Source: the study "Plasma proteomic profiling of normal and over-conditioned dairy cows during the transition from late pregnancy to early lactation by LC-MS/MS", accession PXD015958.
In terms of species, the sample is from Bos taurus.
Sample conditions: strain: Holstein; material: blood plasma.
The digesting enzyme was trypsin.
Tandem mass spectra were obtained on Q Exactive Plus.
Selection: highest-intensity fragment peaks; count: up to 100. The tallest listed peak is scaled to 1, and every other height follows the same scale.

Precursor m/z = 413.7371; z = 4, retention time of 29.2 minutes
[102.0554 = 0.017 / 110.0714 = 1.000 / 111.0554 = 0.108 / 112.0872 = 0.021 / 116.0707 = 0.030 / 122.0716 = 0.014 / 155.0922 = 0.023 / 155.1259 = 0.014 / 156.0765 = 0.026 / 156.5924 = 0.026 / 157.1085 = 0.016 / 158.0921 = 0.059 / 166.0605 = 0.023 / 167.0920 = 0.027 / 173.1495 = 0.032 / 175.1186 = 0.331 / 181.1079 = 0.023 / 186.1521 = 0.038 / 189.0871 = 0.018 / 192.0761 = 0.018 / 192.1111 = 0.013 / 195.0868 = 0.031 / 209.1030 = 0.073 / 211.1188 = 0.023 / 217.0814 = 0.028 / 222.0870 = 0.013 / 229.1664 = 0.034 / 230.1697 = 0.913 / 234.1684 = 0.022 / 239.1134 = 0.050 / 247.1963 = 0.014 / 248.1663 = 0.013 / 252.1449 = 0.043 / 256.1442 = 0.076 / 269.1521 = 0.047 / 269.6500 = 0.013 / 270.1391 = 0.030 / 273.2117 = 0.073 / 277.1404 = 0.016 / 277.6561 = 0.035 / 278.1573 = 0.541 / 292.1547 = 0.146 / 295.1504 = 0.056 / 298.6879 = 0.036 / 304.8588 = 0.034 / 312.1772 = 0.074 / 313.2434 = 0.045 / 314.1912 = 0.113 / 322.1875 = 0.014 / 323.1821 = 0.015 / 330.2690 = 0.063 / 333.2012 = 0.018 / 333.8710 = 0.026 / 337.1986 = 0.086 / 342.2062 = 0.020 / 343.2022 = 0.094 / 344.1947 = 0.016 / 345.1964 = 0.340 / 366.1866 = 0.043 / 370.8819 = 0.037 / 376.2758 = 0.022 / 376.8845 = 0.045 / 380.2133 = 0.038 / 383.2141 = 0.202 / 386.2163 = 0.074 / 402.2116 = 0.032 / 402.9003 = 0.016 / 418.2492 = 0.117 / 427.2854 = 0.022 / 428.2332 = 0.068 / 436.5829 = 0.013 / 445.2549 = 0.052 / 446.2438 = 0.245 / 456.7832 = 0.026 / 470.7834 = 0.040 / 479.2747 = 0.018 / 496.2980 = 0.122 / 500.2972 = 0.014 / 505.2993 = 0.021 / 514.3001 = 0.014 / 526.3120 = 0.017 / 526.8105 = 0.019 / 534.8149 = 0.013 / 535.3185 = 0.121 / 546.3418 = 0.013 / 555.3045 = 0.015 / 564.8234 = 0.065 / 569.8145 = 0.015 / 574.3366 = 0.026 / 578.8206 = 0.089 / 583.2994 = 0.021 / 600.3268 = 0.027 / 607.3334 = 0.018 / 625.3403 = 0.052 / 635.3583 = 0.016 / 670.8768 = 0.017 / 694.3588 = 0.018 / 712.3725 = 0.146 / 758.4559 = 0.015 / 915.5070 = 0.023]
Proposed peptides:
1. [TMT6plex]-DTHK[TMT6plex]SEIAHR [99%]
Modified residues: a TMT 6/10/11-plex tag on the N-terminus and a TMT 6/10/11-plex tag on K4; Formula: C65[13C]8H120N20[15N]2O21; Monoisotopic mass: 1650.9207 Da; Share of listed intensity explained: 70%; Cleavages seen: 9 of 9; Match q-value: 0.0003; Organism: Bos taurus; Neutral mass: 1650.919 Da; Order taken from the database: none
Assignments: 102.0554 is E immonium; 110.0714 is H immonium; 112.0872 is R-NH3 immonium; 156.5924 is y2++; 157.1085 is y1-H2O+; 158.0921 is y1-NH3+; 175.1186 is y1+; 181.1079 is int AH-CO; 189.0871 is int SE-CO; 192.1111 is y3++; 209.1030 is int AH; 211.1188 is int TH-CO; 217.0814 is int SE; 230.1697 is intact tag; 239.1134 is int TH; 292.1547 is b3++; 295.1504 is y2-NH3+; 312.1772 is y2+; 314.1912 is b4+++; 322.1875 is int IAH; 343.2022 is b5+++; 345.1964 is b1+; 366.1866 is y3-NH3+; 383.2141 is y3+; 386.2163 is b6+++; 402.9003 is y8+++; 418.2492 is a2+; 428.2332 is b2-H2O+; 436.5829 is y9+++; 446.2438 is b2+; 470.7834 is b4++; 479.2747 is y4-NH3+; 496.2980 is y4+; 505.2993 is b5-H2O++; 514.3001 is b5++; 526.3120 is y7-H2O++; 526.8105 is y7-NH3++; 535.3185 is y7++; 555.3045 is a3+; 569.8145 is b6-H2O++; 574.3366 is int K[TMT6plex]SE; 578.8206 is b6++; 583.2994 is b3+; 607.3334 is y5-H2O+; 625.3403 is y5+; 635.3583 is b7++; 670.8768 is b8++; 694.3588 is y6-H2O+; 712.3725 is y6+